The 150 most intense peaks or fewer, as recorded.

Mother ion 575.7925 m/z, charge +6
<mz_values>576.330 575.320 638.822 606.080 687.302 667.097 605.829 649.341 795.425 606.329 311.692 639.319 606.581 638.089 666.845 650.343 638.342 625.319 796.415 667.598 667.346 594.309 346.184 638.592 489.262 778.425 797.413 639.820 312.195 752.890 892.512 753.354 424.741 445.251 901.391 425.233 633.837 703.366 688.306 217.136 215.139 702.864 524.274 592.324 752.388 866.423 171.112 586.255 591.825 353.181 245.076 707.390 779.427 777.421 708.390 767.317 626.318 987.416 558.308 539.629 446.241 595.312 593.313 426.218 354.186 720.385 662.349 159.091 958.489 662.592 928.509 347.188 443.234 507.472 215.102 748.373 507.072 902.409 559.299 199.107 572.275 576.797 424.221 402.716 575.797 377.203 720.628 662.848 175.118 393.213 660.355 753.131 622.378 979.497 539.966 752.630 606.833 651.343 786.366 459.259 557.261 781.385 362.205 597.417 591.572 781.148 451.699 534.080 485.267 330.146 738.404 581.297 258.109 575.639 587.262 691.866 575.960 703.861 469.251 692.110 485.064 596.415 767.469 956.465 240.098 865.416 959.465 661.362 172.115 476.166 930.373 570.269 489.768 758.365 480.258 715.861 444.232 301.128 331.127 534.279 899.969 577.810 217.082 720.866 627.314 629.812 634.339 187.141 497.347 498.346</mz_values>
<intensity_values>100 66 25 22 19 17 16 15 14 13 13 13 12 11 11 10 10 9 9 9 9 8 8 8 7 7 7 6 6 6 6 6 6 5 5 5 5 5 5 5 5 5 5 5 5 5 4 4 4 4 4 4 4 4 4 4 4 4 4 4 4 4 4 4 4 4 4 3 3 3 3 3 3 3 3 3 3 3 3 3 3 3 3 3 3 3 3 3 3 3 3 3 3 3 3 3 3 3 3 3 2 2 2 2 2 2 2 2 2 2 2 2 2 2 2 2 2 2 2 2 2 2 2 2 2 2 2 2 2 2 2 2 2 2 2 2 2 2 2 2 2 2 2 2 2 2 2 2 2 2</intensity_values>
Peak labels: y1 +R (175.118) | y5 (622.378) | y5++ (311.692) | y7++ +PE (424.741) | y8++ +E (489.262) | y11++ +PSD (638.822) | y11+++ (426.218) | y12++ +K (702.864) | y14+++ +LV (539.629) | b2 +TP (199.107) | b3 +M (330.146) | b4 +L (443.234) | b5 +E (572.275) | b6 +D (687.302) | b7 +V (786.366) | b8 +D (901.391) | y8-H2O++ (480.258) | y11-H2O++ (629.812) | a2 (171.112) | precursor^6 (575.797) | internal PWHL (534.279) | internal PMLED (586.255) | W immonium (159.091) | y5++ M+1 (312.195) | y8++ M+1 (489.768) | y14+++ M+1 (539.966) | precursor^6 M+1 (575.960) | internal PMLED M+1 (587.262) | y11++ M+1 (639.319) | y11++ M+2 (639.820) | b6 M+1 (688.306) | y12++ M+1 (703.366)
Match: TPMLEDVDEGGIRPWHLVKPSDEPEPPRPR [firm]
Elemental formula: C152H237N43O47S
Calculated mass: 3448.7198 Da
Mass error: -2.4 ppm
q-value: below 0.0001
From protein: Plexin-B1 (PLXNB1, O43157)
Organism: Homo sapiens

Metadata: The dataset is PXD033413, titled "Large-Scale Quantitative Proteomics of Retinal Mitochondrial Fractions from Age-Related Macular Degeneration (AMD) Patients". The biological material was derived from Homo sapiens. Sample conditions: material: retinal pigment epithelium, organelle-enriched fraction; clinical group: early AMD (Minnesota Grading System stage 2). Digestion enzyme: trypsin. Source instrument: Orbitrap Fusion Lumos.